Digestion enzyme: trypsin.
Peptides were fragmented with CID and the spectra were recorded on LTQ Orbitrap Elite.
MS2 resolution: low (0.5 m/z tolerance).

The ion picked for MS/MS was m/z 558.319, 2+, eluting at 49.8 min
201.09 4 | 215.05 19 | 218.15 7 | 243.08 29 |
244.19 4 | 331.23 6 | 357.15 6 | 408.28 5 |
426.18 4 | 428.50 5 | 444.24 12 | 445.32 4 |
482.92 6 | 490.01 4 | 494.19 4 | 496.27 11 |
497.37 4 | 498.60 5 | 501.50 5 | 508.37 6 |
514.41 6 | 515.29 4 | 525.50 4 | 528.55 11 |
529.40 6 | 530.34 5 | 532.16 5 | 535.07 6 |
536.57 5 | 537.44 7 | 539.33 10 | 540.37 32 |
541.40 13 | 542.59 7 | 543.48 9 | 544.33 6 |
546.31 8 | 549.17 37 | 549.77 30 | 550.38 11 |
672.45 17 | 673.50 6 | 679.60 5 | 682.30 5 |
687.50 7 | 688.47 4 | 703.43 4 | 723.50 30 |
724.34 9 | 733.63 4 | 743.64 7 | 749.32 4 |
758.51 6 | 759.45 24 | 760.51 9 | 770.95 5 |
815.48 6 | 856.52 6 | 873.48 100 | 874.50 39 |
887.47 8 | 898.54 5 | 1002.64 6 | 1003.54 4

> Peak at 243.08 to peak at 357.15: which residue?
The spacing of 114.07 matches asparagine (N), whose residue mass is 114.04.

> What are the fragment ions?
218.15 is y2 +AK, 331.23 is y3 +I, 672.45 is y6 +IDL, 759.45 is y7 +S, 873.48 is y8 +N, 1002.64 is y9 +E, 243.08 is b2 +LE, 357.15 is b3 +N, 898.54 is b8, 201.09 is y2-NH3, 856.52 is y8-NH3, 426.18 is b4-H2O, 539.33 is b5-H2O, 215.05 is a2, 444.24 is b4 or y4, 549.17 is prec-H2O^2, 673.50 is y6 M+1, 760.51 is y7 M+1, 874.50 is y8 M+1, 1003.54 is y9 M+1

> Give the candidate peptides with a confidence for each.
LENSIDLIAK (99%)